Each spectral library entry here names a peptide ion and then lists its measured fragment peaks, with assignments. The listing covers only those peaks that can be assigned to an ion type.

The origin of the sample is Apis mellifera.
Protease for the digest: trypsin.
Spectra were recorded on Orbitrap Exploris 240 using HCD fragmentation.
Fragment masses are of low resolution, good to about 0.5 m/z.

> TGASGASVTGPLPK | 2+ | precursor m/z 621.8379
```text
(129.2, 20) y1-H2O
(131.2, 18) a2
(147.2, 16) y1
(159.2, 100) b2
(226.2, 21) y2-H2O
(230.1, 29) b3
(244.2, 70) y2
(299.2, 13) b4-H2O
(356.2, 26) b5-H2O
(374.3, 11) b5
(427.2, 11) b6-H2O
(454.2, 13) y4
(511.4, 29) y5
(612.5, 33) y6
(711.6, 11) y7
(798.6, 36) y8
(799.5, 11) y8 isotope
(926.6, 28) y10
(1013.7, 25) y11
(1014.6, 16) y11 isotope
```
Assignment confidence: 0.99

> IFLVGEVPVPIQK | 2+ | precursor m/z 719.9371
```text
(120.2, 17) immonium F
(129.2, 5) y1-H2O
(130.2, 6) y1-NH3
(147.2, 8) y1
(233.3, 69) a2
(257.2, 9) y2-H2O
(258.2, 18) y2-NH3
(261.2, 100) b2
(275.2, 13) y2
(357.3, 6) b3-NH3
(374.2, 22) b3
(388.3, 5) y3
(468.3, 5) y4-NH3
(485.3, 80) y4
(681.5, 24) y6
(780.6, 5) y7
(966.6, 8) y9
```
Assignment confidence: 0.99